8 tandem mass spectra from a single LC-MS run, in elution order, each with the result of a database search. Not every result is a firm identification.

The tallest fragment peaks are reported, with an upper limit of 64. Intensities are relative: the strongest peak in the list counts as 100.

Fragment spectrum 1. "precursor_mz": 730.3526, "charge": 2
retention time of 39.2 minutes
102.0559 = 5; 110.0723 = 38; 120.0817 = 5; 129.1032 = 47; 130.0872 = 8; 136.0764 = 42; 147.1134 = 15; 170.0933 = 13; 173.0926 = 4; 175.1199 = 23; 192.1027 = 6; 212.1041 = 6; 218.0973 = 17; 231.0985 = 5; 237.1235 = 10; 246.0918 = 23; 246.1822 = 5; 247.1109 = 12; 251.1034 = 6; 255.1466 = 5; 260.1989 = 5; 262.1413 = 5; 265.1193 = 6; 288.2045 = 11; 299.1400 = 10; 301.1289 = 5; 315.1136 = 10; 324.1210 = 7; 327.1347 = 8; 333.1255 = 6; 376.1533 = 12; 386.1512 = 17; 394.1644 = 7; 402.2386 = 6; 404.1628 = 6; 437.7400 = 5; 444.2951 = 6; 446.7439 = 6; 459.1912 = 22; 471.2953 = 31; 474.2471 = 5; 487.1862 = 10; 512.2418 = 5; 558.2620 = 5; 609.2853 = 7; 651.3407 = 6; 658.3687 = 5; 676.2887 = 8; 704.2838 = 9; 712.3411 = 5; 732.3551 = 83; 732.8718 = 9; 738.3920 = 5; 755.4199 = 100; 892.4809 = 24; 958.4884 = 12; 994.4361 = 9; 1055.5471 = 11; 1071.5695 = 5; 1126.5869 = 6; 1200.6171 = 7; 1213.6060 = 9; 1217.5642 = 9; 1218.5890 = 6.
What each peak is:
y1 +R 175.1199
y4 +NAN 474.2471
y6 +AI 658.3687
y7 +P 755.4199
y8 +H 892.4809
y8^2 446.7439
y9 +Y 1055.5471
y10 +A 1126.5869
y11 +S 1213.6060
b2 +NM 246.0918
b3 +S 333.1255
b4 +A 404.1628
b6 +YH 704.2838
y7-NH3 738.3920
b3-H2O 315.1136
b4-H2O 386.1512
a2 218.0973
a6 676.2887
int. YH 301.1289
imm H 110.0723
imm Y 136.0764
Candidate: NMSAYHPAINANR as its M+1 isotope - 99%
Modified residues: none; Neutral mass: 1458.691 Da (M+1 peak)

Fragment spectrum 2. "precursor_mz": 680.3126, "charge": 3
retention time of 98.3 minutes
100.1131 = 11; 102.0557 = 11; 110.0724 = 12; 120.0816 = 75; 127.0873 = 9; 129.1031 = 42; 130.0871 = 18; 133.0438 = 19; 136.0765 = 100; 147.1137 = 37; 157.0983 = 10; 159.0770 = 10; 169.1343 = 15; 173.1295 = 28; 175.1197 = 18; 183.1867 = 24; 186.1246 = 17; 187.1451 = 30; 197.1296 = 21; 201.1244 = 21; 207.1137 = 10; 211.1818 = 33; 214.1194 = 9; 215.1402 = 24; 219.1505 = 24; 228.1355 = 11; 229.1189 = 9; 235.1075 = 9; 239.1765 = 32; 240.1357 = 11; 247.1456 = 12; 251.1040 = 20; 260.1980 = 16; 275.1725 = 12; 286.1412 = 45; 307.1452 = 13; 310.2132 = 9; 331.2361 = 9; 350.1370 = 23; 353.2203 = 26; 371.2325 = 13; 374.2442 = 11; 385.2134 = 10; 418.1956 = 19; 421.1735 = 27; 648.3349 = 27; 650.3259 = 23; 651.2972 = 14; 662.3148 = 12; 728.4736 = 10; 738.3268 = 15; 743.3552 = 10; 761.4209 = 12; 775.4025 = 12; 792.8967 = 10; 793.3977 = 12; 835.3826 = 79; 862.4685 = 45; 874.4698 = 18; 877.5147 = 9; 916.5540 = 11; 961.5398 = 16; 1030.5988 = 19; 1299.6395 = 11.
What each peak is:
y1 +K 147.1137
y3 +GA 275.1725
y7 651.2972
y8 +S 738.3268
y9 +P 835.3826
y9^2 418.1956
b2 +FV 247.1456
y1-H2O 129.1031
y1-NH3 130.0871
y2-NH3 201.1244
a2 219.1505
imm E 102.0557
imm F 120.0816
imm C(cam) 133.0438
imm Y 136.0765
Candidate: FVSESAFC(cam)YLPSSSSN(deam)GAK - 85%
Modified residues: carbamidomethylation on C8 and deamidation on N16; Neutral mass: 2037.916 Da

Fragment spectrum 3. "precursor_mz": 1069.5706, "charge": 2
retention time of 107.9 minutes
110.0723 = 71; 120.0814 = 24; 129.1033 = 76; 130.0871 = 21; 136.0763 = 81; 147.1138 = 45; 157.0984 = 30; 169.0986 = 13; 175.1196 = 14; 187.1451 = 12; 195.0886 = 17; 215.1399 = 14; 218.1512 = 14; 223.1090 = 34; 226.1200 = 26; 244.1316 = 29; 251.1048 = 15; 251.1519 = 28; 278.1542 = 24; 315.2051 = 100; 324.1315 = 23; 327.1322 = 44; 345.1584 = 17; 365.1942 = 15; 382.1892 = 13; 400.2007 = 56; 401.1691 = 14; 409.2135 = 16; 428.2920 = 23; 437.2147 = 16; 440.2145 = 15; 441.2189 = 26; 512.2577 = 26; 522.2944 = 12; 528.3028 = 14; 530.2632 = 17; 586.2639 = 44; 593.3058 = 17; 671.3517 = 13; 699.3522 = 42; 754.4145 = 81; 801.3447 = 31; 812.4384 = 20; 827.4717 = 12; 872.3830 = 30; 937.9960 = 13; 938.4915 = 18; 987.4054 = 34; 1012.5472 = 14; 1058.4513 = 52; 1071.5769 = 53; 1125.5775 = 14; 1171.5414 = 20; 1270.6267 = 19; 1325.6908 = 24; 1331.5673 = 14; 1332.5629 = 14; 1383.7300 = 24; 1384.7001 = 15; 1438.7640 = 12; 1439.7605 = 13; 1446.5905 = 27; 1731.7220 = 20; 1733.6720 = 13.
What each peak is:
y1 +K 147.1138
y2 +A 218.1512
y3 +P 315.2051
y4 +L 428.2920
y7 +PND 754.4145
y10 +EEI 1125.5775
y12 +SI 1325.6908
y13 +I 1438.7640
y17^2 937.9960
b3 +YVH 400.2007
b5 +GE 586.2639
b6 +I 699.3522
b7 +I 812.4384
b9 +SI 1012.5472
b11 +EE 1270.6267
b12 +I 1383.7300
y1-H2O 129.1033
y1-NH3 130.0871
b3-H2O 382.1892
a6 671.3517
int. PA 169.0986
int. HG 195.0886
int. HGE 324.1315
int. PND 327.1322
int. HGEI 437.2147
int. IPND 440.2145
imm H 110.0723
imm Y 136.0763
y17^2 isotope 938.4915
y13 isotope 1439.7605
Candidate: YVHGEIISIEEIPNDLPAK as its M+1 isotope - 99%
Modified residues: none; Neutral mass: 2137.127 Da (M+1 peak)

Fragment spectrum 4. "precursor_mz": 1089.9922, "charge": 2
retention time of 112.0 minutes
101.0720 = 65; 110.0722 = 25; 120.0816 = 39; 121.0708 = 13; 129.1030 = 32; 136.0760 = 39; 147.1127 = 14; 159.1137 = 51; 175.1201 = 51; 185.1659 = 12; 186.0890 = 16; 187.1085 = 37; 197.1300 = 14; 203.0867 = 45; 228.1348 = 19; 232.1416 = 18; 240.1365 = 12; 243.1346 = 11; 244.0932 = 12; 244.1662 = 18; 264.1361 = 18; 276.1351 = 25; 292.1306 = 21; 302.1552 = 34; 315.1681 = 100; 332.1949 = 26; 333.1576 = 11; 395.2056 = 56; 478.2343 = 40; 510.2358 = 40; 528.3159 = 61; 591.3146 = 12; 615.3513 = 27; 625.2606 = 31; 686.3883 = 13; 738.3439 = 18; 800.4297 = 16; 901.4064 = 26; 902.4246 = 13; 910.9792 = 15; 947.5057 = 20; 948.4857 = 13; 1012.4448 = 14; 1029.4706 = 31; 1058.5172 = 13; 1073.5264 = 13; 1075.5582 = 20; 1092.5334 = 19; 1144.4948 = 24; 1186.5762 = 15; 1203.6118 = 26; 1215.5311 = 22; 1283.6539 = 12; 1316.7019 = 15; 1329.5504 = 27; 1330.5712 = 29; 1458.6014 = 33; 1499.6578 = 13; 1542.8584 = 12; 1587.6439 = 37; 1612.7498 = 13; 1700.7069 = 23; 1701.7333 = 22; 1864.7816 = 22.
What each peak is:
y1 +R 175.1201
y2 +G 232.1416
y3 +Y 395.2056
y4 +D 510.2358
y5 +D 625.2606
y6 +I 738.3439
y7 +Y 901.4064
y8 +Q 1029.4706
y9 +D 1144.4948
y10 +A 1215.5311
y12 +EN 1458.6014
y13 +E 1587.6439
b2 +SV 187.1085
b3 +Q 315.1681
b4 +Y 478.2343
b5 +L 591.3146
y8-NH3 1012.4448
a2 159.1137
int. NA 186.0890
int. VQ 228.1348
int. LE 243.1346
int. EN 244.0932
int. QY-CO 264.1361
int. QY 292.1306
imm Q 101.0720
imm Y 136.0760
Candidate: SVQYLEENADQYIDDYGR as its M+1 isotope - 95%
Modified residues: none; Neutral mass: 2177.970 Da (M+1 peak)

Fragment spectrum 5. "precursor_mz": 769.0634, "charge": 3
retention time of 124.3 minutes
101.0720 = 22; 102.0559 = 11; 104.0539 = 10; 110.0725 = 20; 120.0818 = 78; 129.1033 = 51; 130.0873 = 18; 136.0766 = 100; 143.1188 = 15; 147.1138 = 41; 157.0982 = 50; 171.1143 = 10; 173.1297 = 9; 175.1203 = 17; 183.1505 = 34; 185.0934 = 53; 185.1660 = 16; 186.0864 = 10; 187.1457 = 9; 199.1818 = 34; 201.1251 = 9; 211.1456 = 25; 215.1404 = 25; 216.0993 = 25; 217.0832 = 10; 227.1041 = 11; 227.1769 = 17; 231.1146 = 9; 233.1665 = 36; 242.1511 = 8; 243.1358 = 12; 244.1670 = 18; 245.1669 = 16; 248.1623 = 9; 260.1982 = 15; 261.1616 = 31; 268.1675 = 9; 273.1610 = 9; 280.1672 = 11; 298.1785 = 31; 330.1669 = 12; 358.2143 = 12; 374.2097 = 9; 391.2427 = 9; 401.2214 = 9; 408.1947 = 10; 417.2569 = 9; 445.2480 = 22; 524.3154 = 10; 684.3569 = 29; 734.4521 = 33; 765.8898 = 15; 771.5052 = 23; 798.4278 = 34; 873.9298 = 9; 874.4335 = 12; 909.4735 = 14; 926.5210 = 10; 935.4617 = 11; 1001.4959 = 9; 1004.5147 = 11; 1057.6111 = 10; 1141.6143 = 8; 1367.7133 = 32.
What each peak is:
y1 +K 147.1138
y2 +L 260.1982
y3 +M 391.2427
y6 +PFY 798.4278
y7 +K 926.5210
y9 +SQ 1141.6143
y11 +PE 1367.7133
y11^2 684.3569
y12^2 +Y 765.8898
y14^2 +TD 873.9298
b2 +SP 185.0934
b3 +I 298.1785
b4 +F 445.2480
y1-H2O 129.1033
y1-NH3 130.0873
y3-NH3 374.2097
b3-H2O 280.1672
a2 157.0982
int. PI-CO 183.1505
int. IT-CO 187.1457
int. PI 211.1456
int. IT 215.1404
int. SQ 216.0993
int. TD 217.0832
int. PE 227.1041
int. IF-CO 233.1665
int. IF 261.1616
int. ITD 330.1669
int. PIF 358.2143
int. PFY 408.1947
imm Q 101.0720
imm E 102.0559
imm M 104.0539
imm F 120.0818
imm Y 136.0766
y14^2 isotope 874.4335
Candidate: SPIFITDYPESQKPFYMLK as its M+1 isotope - 99%
Modified residues: none; Neutral mass: 2304.168 Da (M+1 peak)

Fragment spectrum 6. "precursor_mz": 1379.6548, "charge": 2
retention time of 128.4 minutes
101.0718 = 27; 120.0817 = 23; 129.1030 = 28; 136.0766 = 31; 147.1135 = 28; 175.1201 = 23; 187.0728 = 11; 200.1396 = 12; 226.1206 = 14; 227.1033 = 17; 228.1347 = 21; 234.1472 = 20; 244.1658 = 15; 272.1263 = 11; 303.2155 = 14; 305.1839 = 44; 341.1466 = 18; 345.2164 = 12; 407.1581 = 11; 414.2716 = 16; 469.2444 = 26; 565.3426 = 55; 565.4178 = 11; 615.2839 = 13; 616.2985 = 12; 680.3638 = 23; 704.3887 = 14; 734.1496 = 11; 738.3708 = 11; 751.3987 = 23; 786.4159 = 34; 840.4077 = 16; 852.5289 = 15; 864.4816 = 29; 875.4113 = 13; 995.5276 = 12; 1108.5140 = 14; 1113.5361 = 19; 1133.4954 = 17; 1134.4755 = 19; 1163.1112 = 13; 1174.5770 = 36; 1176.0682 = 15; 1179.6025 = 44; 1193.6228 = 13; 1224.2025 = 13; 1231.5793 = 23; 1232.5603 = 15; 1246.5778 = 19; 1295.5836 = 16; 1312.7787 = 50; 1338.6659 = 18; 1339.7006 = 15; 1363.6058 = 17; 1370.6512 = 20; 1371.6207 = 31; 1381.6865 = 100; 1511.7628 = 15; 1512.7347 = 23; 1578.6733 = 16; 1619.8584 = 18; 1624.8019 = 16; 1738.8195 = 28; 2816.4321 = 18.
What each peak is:
y1 +K 147.1135
y2 +S 234.1472
y3 +A 305.1839
y5 +FI 565.3426
y6 +D 680.3638
y7 +A 751.3987
y8 +L 864.4816
y9 +M 995.5276
y11 +PS 1179.6025
y15 1624.8019
y21^2 1176.0682
b3 +YDQ 407.1581
b9 1133.4954
b10 +I 1246.5778
b13 +MSN 1578.6733
y1-H2O 129.1030
y22-NH3^2 1231.5793
parent-NH3^2 1370.6512
int. DQP 341.1466
int. PENK 469.2444
int. PSMLAD 615.2839
imm Q 101.0718
imm F 120.0817
imm Y 136.0766
Candidate: YDQPENKEEIMSNPSMLADFIASK as its M+1 isotope - 99%
Modified residues: none; Neutral mass: 2757.295 Da (M+1 peak)

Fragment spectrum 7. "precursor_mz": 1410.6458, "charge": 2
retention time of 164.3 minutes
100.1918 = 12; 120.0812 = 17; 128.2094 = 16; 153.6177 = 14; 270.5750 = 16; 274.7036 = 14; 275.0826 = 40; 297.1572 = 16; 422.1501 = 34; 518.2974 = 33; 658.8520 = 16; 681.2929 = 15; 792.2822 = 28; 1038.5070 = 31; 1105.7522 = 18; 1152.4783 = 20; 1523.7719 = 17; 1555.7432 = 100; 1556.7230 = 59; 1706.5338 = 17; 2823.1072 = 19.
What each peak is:
y5 518.2974
y9 1038.5070
y14 1555.7432
b2 +C(cam)N 275.0826
b3 +F 422.1501
b6-NH3 792.2822
int. PSAFDY 681.2929
imm F 120.0812
Candidate: C(cam)NFC(cam)NLLNDIPSAFDYDEISGQVK as its M+1 isotope - 60%
Neutral mass: 2819.277 Da (M+1 peak)

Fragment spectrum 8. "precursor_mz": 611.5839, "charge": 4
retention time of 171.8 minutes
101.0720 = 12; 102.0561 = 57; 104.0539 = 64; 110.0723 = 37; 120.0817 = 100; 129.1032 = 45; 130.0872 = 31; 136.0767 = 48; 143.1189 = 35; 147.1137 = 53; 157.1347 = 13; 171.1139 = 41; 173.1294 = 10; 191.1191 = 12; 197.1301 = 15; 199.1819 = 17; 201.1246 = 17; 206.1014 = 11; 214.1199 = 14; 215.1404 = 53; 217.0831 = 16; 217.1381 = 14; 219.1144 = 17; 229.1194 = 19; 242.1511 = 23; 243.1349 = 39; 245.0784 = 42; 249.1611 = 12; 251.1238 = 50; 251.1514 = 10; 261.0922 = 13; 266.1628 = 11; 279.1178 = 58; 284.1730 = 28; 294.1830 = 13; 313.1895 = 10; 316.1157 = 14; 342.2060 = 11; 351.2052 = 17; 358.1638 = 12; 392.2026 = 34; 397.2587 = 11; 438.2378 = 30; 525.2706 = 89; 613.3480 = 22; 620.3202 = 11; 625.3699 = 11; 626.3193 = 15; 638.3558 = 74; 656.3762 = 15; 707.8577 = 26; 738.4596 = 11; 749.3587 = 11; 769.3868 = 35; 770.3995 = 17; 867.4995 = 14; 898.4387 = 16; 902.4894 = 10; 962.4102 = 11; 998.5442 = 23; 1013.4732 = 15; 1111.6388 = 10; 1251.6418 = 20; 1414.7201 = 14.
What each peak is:
y1 +K 147.1137
y2 +H 284.1730
y3 +L 397.2587
y5 +DI 625.3699
y5^2 313.1895
y6 +L 738.4596
y7 +E 867.4995
y8 +M 998.5442
y9 +L 1111.6388
b2 +LE 243.1349
y1-H2O 129.1032
y1-NH3 130.0872
y2-H2O 266.1628
a2 215.1404
int. LDI 342.2060
int. ELD 358.1638
imm Q 101.0720
imm E 102.0561
imm M 104.0539
imm H 110.0723
imm F 120.0817
Candidate: LELDENKFTQILMELDILHK as its M+1 isotope - 90%
Modified residues: none; Neutral mass: 2442.306 Da (M+1 peak)

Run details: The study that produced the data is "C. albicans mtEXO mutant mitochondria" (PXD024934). The sample was sourced from Candida albicans. Sample details: material: isolated mitochondria; extract: FASP trypsin digest. The protein sample was treated with trypsin for digestion. The measurements used LTQ Orbitrap Elite as the mass spectrometer and HCD for fragmentation.